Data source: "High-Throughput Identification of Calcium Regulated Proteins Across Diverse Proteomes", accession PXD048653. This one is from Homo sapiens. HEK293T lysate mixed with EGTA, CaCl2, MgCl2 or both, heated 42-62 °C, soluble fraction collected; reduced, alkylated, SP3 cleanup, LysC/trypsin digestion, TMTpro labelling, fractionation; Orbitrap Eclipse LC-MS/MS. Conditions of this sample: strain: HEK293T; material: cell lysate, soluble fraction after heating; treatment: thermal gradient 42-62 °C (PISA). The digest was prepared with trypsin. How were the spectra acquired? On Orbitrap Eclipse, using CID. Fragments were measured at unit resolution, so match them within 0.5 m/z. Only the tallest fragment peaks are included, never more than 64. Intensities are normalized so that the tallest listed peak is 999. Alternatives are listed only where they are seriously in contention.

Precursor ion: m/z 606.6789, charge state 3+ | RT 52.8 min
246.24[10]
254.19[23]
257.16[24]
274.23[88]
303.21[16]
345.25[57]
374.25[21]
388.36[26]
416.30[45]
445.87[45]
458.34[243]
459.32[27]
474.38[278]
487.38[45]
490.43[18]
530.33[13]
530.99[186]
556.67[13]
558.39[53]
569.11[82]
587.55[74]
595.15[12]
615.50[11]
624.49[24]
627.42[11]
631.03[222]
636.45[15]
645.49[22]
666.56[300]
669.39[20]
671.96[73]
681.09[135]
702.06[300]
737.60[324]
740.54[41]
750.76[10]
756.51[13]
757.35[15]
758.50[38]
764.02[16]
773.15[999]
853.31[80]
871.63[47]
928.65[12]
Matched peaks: 458.34 -> y4, 445.87 -> y5^2, 474.38 -> y6^2, 530.99 -> y7^2, 587.55 -> y8^2, 631.03 -> y9^2, 666.56 -> y10^2, 702.06 -> y11^2, 737.60 -> y12^2, 773.15 -> y13^2, 853.31 -> y14^2, 569.11 -> y14^3, 274.23 -> b2, 345.25 -> b3, 416.30 -> b4, 487.38 -> b5, 558.39 -> b6, 645.49 -> b7, 758.50 -> b8, 871.63 -> b9, 681.09 -> b11^2, 740.54 -> b8-18, 671.96 -> b11-18^2, 388.36 -> a4
Rank 1: LC[Carbamidomethyl]AAAASILGK[TMTpro]PADR
Confidence: 0.99
Other possibilities: nothing close
Precursor mass error: -0.3 ppm | Share of listed intensity explained: 92% | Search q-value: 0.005 | Order not shown by the fragments: P12-R15